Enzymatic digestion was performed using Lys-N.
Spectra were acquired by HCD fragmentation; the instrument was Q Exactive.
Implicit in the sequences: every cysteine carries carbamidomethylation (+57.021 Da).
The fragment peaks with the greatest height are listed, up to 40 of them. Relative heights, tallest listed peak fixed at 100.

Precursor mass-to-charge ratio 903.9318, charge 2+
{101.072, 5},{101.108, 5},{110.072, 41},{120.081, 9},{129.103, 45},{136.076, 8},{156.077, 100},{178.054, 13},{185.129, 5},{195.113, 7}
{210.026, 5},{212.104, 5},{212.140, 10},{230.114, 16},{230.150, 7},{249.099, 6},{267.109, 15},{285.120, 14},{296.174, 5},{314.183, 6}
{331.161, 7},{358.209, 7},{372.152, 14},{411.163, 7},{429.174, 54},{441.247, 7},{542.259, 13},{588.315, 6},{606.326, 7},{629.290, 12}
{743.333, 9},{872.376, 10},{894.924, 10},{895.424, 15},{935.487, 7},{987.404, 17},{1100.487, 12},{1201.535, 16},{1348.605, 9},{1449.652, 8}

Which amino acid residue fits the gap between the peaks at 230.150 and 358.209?
The two peaks differ by 128.059; this matches glutamine (Q), residue mass 128.059.

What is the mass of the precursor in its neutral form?
1805.849 Da, i.e. (m/z − 1.00728) × 2.

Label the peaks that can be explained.
101.072 = imm. Q | 101.108 = a1 | 110.072 = imm. H | 120.081 = imm. F | 156.077 = y1 | 212.104 = int. TQ-H2O | 212.140 = b2-H2O | 230.114 = int. TQ | 230.150 = b2 | 267.109 = y2-H2O | 285.120 = y2 | 331.161 = int. TQT | 358.209 = b3 | 372.152 = y3 | 411.163 = y4-H2O | 429.174 = y4 | 441.247 = b4-H2O | 542.259 = y5 | 588.315 = b5-H2O | 606.326 = b5 | 629.290 = y6 | 743.333 = y7 | 872.376 = y8 | 894.924 = precursor-H2O^2 | 895.424 = precursor-NH3^2 | 935.487 = b8 | 987.404 = y9 | 1100.487 = y10 | 1201.535 = y11 | 1348.605 = y12 | 1449.652 = y13

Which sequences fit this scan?
* KTQTFTLDENSIGSEH: confident

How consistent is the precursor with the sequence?
theoretical_mz=903.9289; error=+3.3 ppm.

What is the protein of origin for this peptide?
Uncharacterized protein (BOX15_Mlig019412g3, A0A267DN73), residues 233 to 248 (not unique: other genes encoding it, 3).